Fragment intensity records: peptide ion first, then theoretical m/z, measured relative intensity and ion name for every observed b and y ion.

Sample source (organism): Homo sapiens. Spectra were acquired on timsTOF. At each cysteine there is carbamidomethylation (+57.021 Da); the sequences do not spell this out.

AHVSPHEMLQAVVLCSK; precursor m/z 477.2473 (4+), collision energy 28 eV
379.683  39 (b7++)
394.175  48 (y3+)
395.204  29 (b4+)
445.203  73 (b8++)
492.257  33 (b5+)
501.745  100 (b9++)
507.260  20 (y4+)
565.774  50 (b10++)
606.328  49 (y5+)
629.315  34 (b6+)
705.396  36 (y6+)
758.358  45 (b7+)
776.433  62 (y7+)
889.398  24 (b8+)
1002.483  61 (b9+)
1201.578  13 (b11+)

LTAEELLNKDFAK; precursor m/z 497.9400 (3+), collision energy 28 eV
365.218  10 (y3+)
415.219  45 (b4+)
480.245  16 (y4+)
544.261  23 (b5+)
564.301  23 (b10++)
603.822  58 (y10++)
608.340  17 (y5+)
639.340  42 (y11++)
689.864  100 (y12++)
722.383  16 (y6+)
835.467  32 (y7+)
948.551  13 (y8+)
1077.594  11 (y9+)

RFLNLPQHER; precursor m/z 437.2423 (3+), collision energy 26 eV
285.143  38 (y4++)
304.162  48 (y2+)
304.177  87 (b2+)
333.670  43 (y5++)
390.212  43 (y6++)
417.261  39 (b3+)
441.220  52 (y3+)
531.304  46 (b4+)
569.279  65 (y4+)
577.309  55 (y9++)
644.388  73 (b5+)
666.332  100 (y5+)
779.416  41 (y6+)
869.499  20 (b7+)

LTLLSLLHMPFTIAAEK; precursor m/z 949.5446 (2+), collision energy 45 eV
328.223  54 (b3+)
347.193  19 (y3+)
418.230  38 (y4+)
528.339  68 (b5+)
531.314  37 (y5+)
632.361  100 (y6+)
641.423  14 (b6+)
754.507  48 (b7+)
876.483  48 (y8+)
1007.523  18 (y9+)
1144.582  16 (y10+)
1257.666  17 (y11+)